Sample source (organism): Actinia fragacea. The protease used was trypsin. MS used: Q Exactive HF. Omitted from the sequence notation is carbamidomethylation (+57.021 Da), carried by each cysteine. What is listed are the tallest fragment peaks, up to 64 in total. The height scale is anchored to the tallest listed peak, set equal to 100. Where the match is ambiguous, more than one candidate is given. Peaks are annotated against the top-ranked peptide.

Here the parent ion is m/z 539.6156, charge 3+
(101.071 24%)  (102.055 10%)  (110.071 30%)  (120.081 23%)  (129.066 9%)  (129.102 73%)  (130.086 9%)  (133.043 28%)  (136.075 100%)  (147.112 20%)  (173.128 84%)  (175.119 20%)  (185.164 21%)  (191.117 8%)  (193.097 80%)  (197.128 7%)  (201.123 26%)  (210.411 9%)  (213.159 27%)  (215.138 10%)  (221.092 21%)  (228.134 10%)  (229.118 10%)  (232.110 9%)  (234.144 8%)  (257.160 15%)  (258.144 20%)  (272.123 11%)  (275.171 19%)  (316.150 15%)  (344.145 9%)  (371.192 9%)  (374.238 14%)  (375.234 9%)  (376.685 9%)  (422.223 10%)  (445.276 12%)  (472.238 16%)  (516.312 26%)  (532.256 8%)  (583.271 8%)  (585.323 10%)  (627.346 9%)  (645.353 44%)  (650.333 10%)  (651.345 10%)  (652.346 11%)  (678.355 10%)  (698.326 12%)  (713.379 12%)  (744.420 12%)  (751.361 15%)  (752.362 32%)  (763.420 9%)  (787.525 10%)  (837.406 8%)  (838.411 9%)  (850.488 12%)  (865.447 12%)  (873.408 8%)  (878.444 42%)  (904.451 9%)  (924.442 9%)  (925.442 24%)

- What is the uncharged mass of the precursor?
  In daltons, 1615.825, from (m/z − 1.00728) × 3.

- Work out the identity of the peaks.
  - 147.112: y1
- 275.171: y2
- 374.238: y3
- 445.276: y4
- 516.312: y5
- 645.353: y6
- 744.420: y7
- 904.451: y8
- 472.238: b4
- 585.323: b5
- 713.379: b6
- 873.408: b7
- 129.102: y1-H2O
- 130.086: y1-NH3
- 257.160: y2-H2O
- 258.144: y2-NH3
- 627.346: y6-H2O
- 101.071: immonium Q
- 102.055: immonium E
- 133.043: immonium C(cam)

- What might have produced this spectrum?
  LKDDIQCVEAAVQK [confident, 99%]
Another precursor seems to contribute: GYAFNHSADFETVR, 3+, precursor 538.58. Ions: y1 175.119, b2 221.092, y3 375.234, y5 651.345, y7 837.406, y8 924.442